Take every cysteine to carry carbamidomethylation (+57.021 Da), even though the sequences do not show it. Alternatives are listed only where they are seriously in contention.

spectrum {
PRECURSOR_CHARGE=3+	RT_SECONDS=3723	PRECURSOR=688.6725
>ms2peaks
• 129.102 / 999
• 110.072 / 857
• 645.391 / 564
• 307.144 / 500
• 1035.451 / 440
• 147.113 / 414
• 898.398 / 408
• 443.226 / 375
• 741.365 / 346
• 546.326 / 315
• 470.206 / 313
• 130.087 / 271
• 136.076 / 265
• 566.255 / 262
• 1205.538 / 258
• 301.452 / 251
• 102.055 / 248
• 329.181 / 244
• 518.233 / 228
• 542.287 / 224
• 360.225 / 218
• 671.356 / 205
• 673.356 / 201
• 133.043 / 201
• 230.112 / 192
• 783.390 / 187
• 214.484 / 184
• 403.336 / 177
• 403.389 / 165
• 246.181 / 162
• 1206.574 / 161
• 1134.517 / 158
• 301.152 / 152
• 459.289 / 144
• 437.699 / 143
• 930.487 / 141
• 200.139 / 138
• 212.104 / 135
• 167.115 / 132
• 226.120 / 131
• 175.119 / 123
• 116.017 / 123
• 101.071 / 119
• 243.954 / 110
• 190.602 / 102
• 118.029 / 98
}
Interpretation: KNLDSTTVAVHGEEIYCK [0.90]
Mods: only the fixed ones; Formula: C88H142N24O31S; Calculated monoisotopic mass: 2062.9994 Da; Share of listed intensity explained: 50%; Backbone bonds with an ion: 7 of 17; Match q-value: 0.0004; Residues the ladder does not order: K1-A9, G12-E14
Matched peaks:
102.055: Imm-E
110.072: Imm-H
129.102: y1-H2O
130.087: y1-NH3
133.043: Imm-C(cam)
136.076: Imm-Y
147.113: y1
226.120: b2-NH3
307.144: y2
470.206: y3
518.233: y8++
741.365: b14++
898.398: y7
930.487: b9
1035.451: y8
1134.517: y9

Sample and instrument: Sample: Sus scrofa domesticus. Digestion enzyme: trypsin. Mass spectrometer Q Exactive HF, fragmentation HCD.